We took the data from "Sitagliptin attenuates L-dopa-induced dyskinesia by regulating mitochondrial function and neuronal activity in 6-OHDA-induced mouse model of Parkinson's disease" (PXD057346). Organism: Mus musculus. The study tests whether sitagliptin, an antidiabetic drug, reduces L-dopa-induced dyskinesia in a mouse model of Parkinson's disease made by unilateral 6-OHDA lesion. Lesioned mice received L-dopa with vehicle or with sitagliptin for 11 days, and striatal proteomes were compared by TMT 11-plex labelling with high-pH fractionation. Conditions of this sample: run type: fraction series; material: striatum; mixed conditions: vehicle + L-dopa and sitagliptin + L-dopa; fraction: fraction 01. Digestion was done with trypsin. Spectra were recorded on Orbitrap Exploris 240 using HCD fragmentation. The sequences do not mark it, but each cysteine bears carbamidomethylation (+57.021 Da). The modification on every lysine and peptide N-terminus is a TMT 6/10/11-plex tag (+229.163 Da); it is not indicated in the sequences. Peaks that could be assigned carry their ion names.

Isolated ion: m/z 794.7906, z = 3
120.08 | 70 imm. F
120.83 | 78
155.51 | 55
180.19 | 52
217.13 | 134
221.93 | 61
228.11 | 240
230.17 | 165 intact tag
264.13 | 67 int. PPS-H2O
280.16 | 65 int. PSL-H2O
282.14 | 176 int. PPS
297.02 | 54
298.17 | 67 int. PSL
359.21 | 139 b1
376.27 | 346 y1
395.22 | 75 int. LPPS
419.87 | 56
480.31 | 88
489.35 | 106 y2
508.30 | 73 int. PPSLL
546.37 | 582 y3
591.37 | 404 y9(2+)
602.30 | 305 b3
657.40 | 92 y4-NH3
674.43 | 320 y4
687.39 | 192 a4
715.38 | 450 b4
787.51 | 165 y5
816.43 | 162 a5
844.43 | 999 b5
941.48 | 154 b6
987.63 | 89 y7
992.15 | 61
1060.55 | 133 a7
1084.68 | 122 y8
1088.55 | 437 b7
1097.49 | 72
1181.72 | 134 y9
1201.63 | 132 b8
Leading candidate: EWGLEPFLPPSLLQGIK
Estimated probability: 0.99
Lower-ranked matches: none
Modifications: only the fixed ones | Elemental formula: C109[13C]8H182N22[15N]2O28 | From protein: Frmpd3 (Frmpd3, A0A3G0YW97) | Protein positions: 305-321 | Neutral mass: 2381.350 Da